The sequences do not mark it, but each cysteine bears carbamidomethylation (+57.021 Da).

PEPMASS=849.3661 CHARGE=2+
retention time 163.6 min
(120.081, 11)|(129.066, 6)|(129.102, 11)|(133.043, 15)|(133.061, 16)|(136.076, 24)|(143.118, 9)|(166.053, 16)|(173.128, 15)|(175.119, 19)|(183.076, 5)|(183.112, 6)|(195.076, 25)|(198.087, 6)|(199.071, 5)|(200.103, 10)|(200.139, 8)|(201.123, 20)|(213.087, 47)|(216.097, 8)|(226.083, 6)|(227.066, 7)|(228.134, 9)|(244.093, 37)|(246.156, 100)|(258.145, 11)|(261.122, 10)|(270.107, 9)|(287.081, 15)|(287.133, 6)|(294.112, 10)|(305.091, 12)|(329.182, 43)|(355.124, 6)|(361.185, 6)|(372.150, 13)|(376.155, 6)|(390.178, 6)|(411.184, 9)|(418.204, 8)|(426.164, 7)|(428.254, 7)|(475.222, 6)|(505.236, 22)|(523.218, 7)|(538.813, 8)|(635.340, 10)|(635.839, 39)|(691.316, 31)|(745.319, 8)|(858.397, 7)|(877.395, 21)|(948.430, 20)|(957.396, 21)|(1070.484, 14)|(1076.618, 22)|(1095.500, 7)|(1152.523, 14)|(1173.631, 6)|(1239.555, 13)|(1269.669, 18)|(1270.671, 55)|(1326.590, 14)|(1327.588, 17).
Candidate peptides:
* DQQSSGFAWWSGN[+0.9840]AR: 99%
PTMs: deamidation on N13 | Formula: C74H100N22O25 | Theoretical neutral mass: 1696.7230 Da | Mass error: -3.1 ppm | Neutral mass: 1696.718 Da | Residues the ladder does not order: D1-Q2
Peak assignments: 120.081 = Imm-F; 175.119 = y(1); 216.097 = a(2); 226.083 = b(2)-H2O; 227.066 = b(2)-NH3; 244.093 = b(2); 246.156 = y(2); 355.124 = b(3)-NH3; 361.185 = y(3); 372.150 = b(3); 418.204 = y(4); 505.236 = y(5); 691.316 = y(6); 877.395 = y(7); 948.430 = y(8); 1095.500 = y(9); 1152.523 = y(10); 1239.555 = y(11); 1326.590 = y(12); 1327.588 = y(12) isotope

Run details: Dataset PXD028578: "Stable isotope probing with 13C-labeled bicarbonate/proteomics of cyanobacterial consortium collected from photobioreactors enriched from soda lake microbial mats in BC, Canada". Proteolysis: trypsin. Precursors were fragmented using HCD; instrument: Q Exactive.